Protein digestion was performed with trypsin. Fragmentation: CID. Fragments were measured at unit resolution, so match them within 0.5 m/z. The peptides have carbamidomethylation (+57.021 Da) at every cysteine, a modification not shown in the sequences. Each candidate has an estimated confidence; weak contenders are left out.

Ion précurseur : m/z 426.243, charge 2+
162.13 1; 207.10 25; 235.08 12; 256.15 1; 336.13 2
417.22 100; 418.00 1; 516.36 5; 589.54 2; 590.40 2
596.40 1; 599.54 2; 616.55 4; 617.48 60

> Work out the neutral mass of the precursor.
Mass (neutral) 850.471 Da, computed as (m/z − 1.00728) × 2.

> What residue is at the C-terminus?
Lysine, written K.

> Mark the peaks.
y2 +TK(+8.01) at 256.15, y4 +FI at 516.36, y5 +T at 617.48, b2 +SF at 235.08, b3 +T at 336.13, b5 +FI at 596.40, a2 at 207.10, prec-H2O++ at 417.22

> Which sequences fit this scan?
SFTFITK(+8.01)
How sure: very high

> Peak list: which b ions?
b2, b3 and b5.